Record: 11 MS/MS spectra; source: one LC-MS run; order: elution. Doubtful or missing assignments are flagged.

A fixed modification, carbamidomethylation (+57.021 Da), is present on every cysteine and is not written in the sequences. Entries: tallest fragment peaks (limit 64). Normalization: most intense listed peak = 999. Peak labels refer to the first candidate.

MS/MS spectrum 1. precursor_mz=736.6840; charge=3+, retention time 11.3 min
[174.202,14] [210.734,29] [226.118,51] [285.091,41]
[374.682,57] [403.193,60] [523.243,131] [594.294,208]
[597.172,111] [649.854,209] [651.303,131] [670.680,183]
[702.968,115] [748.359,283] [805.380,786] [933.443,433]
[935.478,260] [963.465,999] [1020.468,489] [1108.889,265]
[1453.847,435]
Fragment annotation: internal-QP 226.118, y8++ 374.682, y9++ 403.193, y5 523.243, b6 594.294, y7 651.303, y9 805.380, y10 933.443, b10 963.465, y11 1020.468
First choice: [-17.0265]-QPAASRPGSQPQSQGPGASSSSR
How sure: good, 90%
Monoisotopic mass: 2207.0315 Da

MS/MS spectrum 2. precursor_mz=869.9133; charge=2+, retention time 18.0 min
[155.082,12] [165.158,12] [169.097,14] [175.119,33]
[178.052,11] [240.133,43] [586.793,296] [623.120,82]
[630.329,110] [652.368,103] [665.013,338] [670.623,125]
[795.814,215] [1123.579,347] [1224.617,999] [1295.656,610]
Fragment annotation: y1 175.119, y10 1123.579, y11 1224.617, y12 1295.656
First choice: GAADEATSDALAKEYAR
How sure: good, 90%
Monoisotopic mass: 1737.8170 Da

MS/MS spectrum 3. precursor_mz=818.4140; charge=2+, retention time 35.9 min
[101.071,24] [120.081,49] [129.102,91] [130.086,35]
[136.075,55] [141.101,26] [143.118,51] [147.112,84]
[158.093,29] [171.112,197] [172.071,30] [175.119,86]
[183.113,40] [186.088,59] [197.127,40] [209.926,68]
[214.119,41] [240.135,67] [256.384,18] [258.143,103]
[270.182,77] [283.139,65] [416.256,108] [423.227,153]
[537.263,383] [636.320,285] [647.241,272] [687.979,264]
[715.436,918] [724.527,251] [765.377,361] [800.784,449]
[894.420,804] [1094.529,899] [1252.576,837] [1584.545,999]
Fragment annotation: F immonium 120.081, y1-H2O 129.102, y1-NH3 130.086, a2 143.118, y1 147.112, b2 171.112, y2-H2O 258.143, b3 270.182, y3 423.227, y4 537.263, y6 765.377, y7 894.420, y9 1094.529
First choice: VAVNGTSIEEVNFEK
How sure: firm, 99%
Monoisotopic mass: 1634.8152 Da

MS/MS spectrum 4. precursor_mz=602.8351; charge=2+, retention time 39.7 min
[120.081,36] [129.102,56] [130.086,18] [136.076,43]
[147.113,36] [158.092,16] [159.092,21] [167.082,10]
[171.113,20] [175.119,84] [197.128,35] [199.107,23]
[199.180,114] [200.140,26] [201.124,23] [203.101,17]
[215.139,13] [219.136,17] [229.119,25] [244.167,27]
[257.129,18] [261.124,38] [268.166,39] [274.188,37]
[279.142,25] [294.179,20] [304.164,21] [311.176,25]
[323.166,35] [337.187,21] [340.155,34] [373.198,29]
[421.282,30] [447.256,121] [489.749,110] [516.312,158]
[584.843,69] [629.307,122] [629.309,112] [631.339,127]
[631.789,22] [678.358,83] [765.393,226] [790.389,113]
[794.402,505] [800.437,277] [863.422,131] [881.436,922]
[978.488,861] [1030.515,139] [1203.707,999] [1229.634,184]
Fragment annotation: Y immonium 136.076, y1-NH3 158.092, y1 175.119, a2 199.180, internal-DL-CO 201.124, internal-DL 229.119, y2 274.188, y8++ 489.749, y4 516.312, y5 631.339, y6 794.402, y7-H2O 863.422, y7 881.436, y8 978.488
First choice: LIPSYDLEVR
How sure: firm, 99%
Monoisotopic mass: 1203.6499 Da

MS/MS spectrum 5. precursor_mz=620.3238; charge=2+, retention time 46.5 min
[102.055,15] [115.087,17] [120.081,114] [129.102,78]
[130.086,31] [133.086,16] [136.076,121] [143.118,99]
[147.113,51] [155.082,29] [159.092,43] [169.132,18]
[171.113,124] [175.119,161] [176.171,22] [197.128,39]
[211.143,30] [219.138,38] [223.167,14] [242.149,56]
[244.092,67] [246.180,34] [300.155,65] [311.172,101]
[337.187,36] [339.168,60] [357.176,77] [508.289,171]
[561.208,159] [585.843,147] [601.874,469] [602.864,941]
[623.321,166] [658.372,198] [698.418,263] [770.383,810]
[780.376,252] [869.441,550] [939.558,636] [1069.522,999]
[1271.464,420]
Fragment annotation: E immonium 102.055, F immonium 120.081, Y immonium 136.076, a2 143.118, b2 171.113, y1 175.119, b3 242.149, internal-VAE 300.155, y4 508.289, y5 623.321, y6 770.383, y7 869.441, y9 1069.522
First choice: AVAEVFDAVYR
How sure: firm, 99%
Monoisotopic mass: 1238.6295 Da

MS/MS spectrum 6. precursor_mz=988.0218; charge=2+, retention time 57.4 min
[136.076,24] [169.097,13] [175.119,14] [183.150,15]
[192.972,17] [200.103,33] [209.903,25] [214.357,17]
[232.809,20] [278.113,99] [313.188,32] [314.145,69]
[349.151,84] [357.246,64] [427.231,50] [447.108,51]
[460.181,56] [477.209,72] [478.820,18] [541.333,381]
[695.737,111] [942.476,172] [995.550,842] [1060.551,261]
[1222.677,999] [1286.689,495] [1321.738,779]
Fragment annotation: Y immonium 136.076, b2 278.113, internal-AQL 313.188, internal-NAQ 314.145, b3 349.151, y3 357.246, internal-NAQL 427.231, b4-NH3 460.181, b4 477.209, y5 541.333, y10-CH4SO 995.550, b10 1060.551, y12-CH4SO 1222.677, y12 1286.689, y13-CH4SO 1321.738
First choice: YNAQLVNIGSM[+15.9949]NLPSPIK
How sure: good, 90%
Monoisotopic mass: 1974.0244 Da

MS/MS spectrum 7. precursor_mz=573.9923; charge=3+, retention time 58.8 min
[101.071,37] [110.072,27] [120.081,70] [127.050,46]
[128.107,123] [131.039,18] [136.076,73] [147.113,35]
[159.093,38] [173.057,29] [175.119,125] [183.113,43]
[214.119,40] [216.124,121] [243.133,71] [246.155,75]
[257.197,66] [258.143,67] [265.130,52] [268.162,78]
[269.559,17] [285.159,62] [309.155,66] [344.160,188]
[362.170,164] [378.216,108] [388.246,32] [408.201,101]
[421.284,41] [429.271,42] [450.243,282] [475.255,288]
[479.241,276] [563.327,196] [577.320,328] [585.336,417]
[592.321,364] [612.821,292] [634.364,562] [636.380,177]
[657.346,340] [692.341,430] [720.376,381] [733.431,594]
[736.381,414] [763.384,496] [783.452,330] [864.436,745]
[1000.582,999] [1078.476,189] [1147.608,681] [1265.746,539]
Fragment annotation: Q immonium 101.071, H immonium 110.072, F immonium 120.081, y1 175.119, internal-PGL 268.162, b5 408.201, y4 450.243, b6 479.241, y5 563.327, b7 592.321, y6 634.364, b8 720.376, y7 733.431, y10 1000.582
First choice: AAHGAALQPGLVALGAFR
How sure: firm, 99%
Monoisotopic mass: 1718.9580 Da

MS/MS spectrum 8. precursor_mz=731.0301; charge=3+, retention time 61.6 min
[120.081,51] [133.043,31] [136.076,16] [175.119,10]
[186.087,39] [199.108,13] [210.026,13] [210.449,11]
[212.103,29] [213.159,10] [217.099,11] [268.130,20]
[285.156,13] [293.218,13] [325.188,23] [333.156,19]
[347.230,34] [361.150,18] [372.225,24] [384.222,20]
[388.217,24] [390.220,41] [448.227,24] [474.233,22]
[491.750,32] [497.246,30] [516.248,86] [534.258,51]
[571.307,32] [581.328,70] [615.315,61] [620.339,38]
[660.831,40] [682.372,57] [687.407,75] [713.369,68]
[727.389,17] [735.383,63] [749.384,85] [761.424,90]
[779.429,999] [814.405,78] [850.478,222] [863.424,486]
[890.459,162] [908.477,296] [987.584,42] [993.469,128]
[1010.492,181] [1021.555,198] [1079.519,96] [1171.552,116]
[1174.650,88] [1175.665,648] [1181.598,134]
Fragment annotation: F immonium 120.081, C(cam) immonium 133.043, Y immonium 136.076, internal-PT 199.108, y3 347.230, b4-H2O 361.150, y7++ 390.220, internal-PTSFT 534.258, y5 581.328, b6 620.339, y6 682.372, b7 749.384, y7-H2O 761.424, y7 779.429, b8 863.424, y8-H2O 890.459, y8 908.477, b9-NH3 993.469, b9 1010.492, y9 1021.555, y10 1181.598
First choice: AGSYKLENFCIEPTSFTVK
How sure: firm, 99%
Monoisotopic mass: 2190.0667 Da

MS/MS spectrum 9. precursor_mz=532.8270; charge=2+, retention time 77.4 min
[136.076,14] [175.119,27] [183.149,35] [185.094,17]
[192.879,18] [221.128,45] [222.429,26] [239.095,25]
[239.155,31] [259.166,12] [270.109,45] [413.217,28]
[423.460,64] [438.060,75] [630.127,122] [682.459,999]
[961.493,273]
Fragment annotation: y1 175.119, b3 270.109, y6 682.459
First choice: DGPLPLALLR
How sure: good, 90%
Monoisotopic mass: 1063.6390 Da

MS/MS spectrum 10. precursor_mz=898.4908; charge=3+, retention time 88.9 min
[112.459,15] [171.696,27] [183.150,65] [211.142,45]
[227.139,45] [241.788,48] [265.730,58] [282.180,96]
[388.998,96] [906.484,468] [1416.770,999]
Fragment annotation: internal-PL-CO 183.150, internal-PL 211.142, internal-PLA 282.180, y8 906.484, y14 1416.770
First choice: LALALGDEVGQPLPLAAASNAQYIAAR
How sure: tentative, 60%

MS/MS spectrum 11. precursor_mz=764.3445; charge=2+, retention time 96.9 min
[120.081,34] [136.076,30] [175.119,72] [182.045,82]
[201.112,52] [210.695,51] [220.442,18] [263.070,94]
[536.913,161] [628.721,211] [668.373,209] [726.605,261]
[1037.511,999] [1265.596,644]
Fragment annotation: F immonium 120.081, Y immonium 136.076, y1 175.119, b2 263.070, y7 1037.511, y9 1265.596
First choice: DM[+15.9949]LDFLYEFYR
How sure: good, 90%
Monoisotopic mass: 1526.6752 Da

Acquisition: The sample was obtained from Chlamydomonas reinhardtii. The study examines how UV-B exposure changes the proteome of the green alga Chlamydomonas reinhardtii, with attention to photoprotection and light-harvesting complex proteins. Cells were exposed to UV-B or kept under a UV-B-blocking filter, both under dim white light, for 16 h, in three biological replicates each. Sample conditions: material: cells, membrane-enriched pellet; treatment: UV-B; time: 16 h; medium: High Salt Medium. Protease: trypsin. The peptides were measured on Q Exactive HF.